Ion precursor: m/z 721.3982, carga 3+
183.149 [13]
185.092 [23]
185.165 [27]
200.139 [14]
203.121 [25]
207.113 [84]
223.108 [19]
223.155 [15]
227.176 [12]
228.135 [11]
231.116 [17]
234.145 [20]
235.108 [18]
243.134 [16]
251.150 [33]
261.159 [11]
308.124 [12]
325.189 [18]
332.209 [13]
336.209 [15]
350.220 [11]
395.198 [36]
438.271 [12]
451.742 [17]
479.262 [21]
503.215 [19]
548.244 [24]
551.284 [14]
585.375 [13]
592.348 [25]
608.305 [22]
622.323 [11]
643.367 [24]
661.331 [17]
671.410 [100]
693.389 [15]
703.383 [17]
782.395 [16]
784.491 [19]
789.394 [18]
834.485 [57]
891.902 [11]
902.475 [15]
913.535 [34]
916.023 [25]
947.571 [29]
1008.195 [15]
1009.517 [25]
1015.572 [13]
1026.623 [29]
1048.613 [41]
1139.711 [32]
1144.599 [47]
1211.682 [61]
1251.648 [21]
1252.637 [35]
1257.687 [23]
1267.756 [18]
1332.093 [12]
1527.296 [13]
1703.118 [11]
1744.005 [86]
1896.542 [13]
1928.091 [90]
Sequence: AYPSPEHIQLIELPLNLSK (prob. 99%)
PTMs: none
Chemical formula: C100H160N24O29
Theoretical neutral mass: 2161.1783 Da
Precursor mass error: -2.6 ppm
Share of listed intensity explained: 41%
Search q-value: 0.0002
From protein: E3 ubiquitin-protein ligase UBR2 (UBR2, Q07963)
Protein positions: 1714-1732
Protein's organism: Saccharomyces cerevisiae
Measured neutral mass: 2161.173 Da
Explained peaks:
a2 207.113
y2 234.145
b2 235.108
int(PLN) 325.189
y6(2+) 336.209
int(LPLN) 438.271
int(PSPEH) 548.244
y17(3+) 643.367
int(PSPEHI) 661.331
y6 671.410
y7 784.491
y8 913.535
y16(2+) 916.023
y9 1026.623
y10 1139.711
y11 1267.756
y15 1744.005
y17 1928.091

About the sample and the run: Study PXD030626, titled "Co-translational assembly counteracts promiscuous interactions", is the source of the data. In terms of species, the sample is from Saccharomyces cerevisiae. Digestion was done with trypsin. Source instrument: Orbitrap Fusion Lumos. Processing: isotope clusters collapsed and converted to charge 1; other peaks left as measured.